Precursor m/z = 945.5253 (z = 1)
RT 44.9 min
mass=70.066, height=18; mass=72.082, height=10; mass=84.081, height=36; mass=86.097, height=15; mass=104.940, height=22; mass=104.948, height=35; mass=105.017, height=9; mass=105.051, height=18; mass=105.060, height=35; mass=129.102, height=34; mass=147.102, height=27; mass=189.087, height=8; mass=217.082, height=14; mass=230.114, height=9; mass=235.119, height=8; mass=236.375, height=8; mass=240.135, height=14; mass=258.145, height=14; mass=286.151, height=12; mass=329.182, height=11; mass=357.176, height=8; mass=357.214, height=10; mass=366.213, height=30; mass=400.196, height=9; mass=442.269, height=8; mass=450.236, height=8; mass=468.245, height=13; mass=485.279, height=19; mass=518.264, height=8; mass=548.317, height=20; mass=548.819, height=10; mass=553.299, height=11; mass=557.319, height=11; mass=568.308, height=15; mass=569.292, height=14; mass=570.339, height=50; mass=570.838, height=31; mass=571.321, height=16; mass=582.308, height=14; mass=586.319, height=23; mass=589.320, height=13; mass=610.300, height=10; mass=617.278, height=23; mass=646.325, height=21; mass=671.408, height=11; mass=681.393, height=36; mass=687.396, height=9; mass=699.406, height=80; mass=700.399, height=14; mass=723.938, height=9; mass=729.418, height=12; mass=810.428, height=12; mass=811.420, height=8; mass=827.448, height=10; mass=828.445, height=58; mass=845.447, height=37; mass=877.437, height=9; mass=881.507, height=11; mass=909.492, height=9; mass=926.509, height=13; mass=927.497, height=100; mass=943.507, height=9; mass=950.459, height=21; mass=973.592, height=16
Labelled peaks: immonium V = 72.082, immonium K-NH3 = 84.081, immonium L/I = 86.097, b(2) = 258.145, VQT internal = 329.182, EVQ internal = 357.176, b(3) = 357.214, VQTI internal = 442.269, b(4)-NH3 = 468.245, b(5)-H2O = 568.308, b(5)-NH3 = 569.292, b(5) = 586.319, y(5) = 589.320, a(6) = 671.408, b(6)-H2O = 681.393, b(6) = 699.406, b(7)-NH3 = 811.420, b(7) = 828.445
Peptide: KEVQTIEV
Confidence: 99%
Lower-ranked matches: -
Modified residues: none; Formula: C41H72N10O15; Monoisotopic mass: 944.5179 Da; Matched intensity: 31%; Species: Homo sapiens; Residues the ladder does not order: K1-E2, Q4-T5

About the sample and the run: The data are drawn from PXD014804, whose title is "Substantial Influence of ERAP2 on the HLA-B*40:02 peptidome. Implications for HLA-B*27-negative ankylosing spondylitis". Organism of origin: Homo sapiens. Sample details: strain: HMy2.C1R transfected with HLA-B*40:02; material: B lymphoblastoid cells; extract: HLA class I-bound peptides (W6/32 immunoaffinity, acid elution). The analysis was done without digesting the sample with a protease. Run on Q Exactive, fragmented with HCD.